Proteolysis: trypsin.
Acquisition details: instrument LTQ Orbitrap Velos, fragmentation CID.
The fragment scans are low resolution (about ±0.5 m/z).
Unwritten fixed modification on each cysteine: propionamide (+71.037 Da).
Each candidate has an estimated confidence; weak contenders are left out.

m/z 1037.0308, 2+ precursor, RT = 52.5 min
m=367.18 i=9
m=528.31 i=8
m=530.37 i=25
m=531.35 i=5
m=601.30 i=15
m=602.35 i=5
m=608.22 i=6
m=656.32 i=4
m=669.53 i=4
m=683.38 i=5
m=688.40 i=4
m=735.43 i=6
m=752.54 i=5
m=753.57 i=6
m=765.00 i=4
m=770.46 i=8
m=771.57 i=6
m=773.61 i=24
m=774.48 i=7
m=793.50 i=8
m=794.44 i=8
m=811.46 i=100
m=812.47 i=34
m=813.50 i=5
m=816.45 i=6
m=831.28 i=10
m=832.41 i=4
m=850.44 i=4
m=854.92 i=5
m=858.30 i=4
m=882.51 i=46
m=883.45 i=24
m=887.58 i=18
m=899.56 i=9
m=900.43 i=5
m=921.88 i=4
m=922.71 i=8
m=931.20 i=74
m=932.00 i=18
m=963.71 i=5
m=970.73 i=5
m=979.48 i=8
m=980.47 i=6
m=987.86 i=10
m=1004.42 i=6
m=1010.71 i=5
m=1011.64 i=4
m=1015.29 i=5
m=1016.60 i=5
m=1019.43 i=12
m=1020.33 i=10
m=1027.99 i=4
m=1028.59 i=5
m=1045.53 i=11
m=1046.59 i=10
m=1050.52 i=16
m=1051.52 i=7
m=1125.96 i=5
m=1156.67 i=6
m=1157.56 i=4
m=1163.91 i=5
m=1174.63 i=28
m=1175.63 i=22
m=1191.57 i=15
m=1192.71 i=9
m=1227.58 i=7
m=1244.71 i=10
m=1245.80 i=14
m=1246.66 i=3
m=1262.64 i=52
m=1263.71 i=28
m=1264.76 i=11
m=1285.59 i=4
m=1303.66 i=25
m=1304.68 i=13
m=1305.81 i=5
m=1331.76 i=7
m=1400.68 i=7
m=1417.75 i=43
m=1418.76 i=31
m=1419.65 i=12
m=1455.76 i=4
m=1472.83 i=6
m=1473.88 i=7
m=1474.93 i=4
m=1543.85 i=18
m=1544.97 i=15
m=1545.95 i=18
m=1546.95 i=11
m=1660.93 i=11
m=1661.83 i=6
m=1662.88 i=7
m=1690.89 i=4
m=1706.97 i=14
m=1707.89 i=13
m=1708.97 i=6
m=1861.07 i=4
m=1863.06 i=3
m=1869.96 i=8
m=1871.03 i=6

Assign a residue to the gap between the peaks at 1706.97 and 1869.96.
The two peaks differ by 162.99; this matches tyrosine (Y), residue mass 163.06.

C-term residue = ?
Lysine, K.

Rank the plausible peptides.
VISLDKNEEYAPLAYYGK [high, 99%]

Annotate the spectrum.
367.18 y_3+ | 528.31 b_5+ | 530.37 y_4+ | 531.35 y_4+ iso1 | 601.30 y_5+ | 602.35 y_5+ iso1 | 656.32 b_6+ | 752.54 b_7-H2O+ | 753.57 b_7-NH3+ | 770.46 b_7+ | 773.61 y_13++ | 793.50 y_7-H2O+ | 811.46 y_7+ | 812.47 y_7+ iso1 | 831.28 y_14++ | 882.51 y_8+ | 883.45 y_8+ iso1 | 887.58 y_15++ | 899.56 b_8+ | 900.43 b_8+ iso1 | 931.20 y_16++ | 987.86 y_17++ | 1045.53 y_9+ | 1156.67 y_10-H2O+ | 1174.63 y_10+ | 1175.63 y_10+ iso1 | 1191.57 b_10+ | 1192.71 b_10+ iso1 | 1244.71 b_11-H2O+ | 1262.64 b_11+ | 1263.71 b_11+ iso1 | 1285.59 y_11-H2O+ | 1303.66 y_11+ | 1304.68 y_11+ iso1 | 1331.76 a_12+ | 1400.68 y_12-NH3+ | 1417.75 y_12+ | 1418.76 y_12+ iso1 | 1455.76 b_13-NH3+ | 1472.83 b_13+ | 1473.88 b_13+ iso1 | 1543.85 b_14+ | 1544.97 b_14+ iso1 | 1545.95 y_13+ | 1546.95 y_13+ iso1 | 1660.93 y_14+ | 1661.83 y_14+ iso1 | 1706.97 b_15+ | 1707.89 b_15+ iso1 | 1861.07 y_16+ | 1869.96 b_16+ | 1871.03 b_16+ iso1

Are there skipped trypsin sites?
The missed-cleavage count is 1, with no cut after K6.

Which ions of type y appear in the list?
y3, y4, y5, y7, y8, y9, y10, y11, y12, y13, y14, y15, y16 and y17.

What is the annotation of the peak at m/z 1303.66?
m/z 1303.66 is identified as y_11+, representing the last 11 residues (EEYAPLAYYGK), charge 1+.